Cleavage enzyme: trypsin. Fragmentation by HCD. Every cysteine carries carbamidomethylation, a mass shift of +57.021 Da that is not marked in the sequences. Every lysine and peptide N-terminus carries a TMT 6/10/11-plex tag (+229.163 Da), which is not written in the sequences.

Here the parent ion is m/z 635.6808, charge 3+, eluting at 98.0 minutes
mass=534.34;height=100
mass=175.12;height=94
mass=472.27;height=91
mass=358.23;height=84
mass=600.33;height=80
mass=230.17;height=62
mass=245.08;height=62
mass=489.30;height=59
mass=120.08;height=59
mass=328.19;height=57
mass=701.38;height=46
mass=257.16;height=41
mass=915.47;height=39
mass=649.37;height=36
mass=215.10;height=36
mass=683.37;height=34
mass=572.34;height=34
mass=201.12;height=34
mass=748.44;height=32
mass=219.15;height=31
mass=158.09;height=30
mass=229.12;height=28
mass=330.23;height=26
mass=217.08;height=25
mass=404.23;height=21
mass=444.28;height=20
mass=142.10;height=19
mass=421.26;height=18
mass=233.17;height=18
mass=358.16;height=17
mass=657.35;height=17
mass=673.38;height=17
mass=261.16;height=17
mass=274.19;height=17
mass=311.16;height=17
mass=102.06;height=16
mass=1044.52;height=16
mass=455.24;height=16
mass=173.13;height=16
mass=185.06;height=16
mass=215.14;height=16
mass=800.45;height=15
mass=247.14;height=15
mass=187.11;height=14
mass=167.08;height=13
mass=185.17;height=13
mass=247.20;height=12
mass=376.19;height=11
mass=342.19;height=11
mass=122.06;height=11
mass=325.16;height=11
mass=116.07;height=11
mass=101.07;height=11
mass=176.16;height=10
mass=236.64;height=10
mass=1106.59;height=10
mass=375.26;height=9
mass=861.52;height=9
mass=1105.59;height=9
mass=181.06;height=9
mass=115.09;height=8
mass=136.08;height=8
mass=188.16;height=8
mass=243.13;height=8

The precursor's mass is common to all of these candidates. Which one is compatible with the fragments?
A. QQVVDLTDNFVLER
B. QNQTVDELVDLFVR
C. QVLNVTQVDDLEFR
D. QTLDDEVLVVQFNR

QNQTVDELVDLFVR, labeled B. Number of matched b and y ions: 3 for A, 15 for B, 2 for C and 2 for D.

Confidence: firm, 99%
Ions assigned: y4 (534.34); y1 (175.12); b2 (472.27); b1 (358.23); b3 (600.33); intact tag (230.17); int. DE (245.08); immonium F (120.08); int. LVD (328.19); b4 (701.38); y2-NH3 (257.16); b6 (915.47); y5 (649.37); int. VD (215.10); b4-H2O (683.37); a3 (572.34); int. TV (201.12); y6 (748.44); int. FV-CO (219.15); y1-NH3 (158.09); int. DL (229.12); a1 (330.23); int. DE-CO (217.08); y3-NH3 (404.23); a2 (444.28); y3 (421.26); int. LF-CO (233.17); int. DEL (358.16); a4 (673.38); int. LF (261.16); y2 (274.19); immonium E (102.06); b7 (1044.52); b2-NH3 (455.24); int. TV-CO (173.13); int. EL-CO (215.14); b5 (800.45); int. FV (247.14); int. VD-CO (187.11); int. DLF (376.19); immonium Q (101.07); y9 13C (1106.59); y7 (861.52); y9 (1105.59); int. EL (243.13)